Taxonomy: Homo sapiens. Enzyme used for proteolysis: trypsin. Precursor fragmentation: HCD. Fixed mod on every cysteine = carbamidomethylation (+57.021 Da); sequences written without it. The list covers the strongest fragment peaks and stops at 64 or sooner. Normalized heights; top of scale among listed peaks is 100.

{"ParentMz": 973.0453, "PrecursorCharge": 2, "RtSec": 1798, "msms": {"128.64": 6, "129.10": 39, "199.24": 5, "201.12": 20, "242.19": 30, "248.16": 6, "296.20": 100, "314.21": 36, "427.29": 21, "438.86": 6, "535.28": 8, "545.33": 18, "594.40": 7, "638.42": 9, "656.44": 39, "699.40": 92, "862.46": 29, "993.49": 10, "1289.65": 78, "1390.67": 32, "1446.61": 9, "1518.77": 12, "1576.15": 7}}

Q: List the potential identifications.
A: VTIIKTPAQMYPGPTVTK [99%]

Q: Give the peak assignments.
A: y(2) at 248.16, y(5) at 545.33, y(7) at 699.40, y(8) at 862.46, y(9) at 993.49, y(12) at 1289.65, y(14) at 1518.77, b(2) at 201.12, b(3) at 314.21, b(4) at 427.29, b(6) at 656.44, y(1)-H2O at 129.10, b(3)-H2O at 296.20, b(6)-H2O at 638.42, int IK at 242.19

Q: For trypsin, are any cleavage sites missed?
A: 1 (after K5).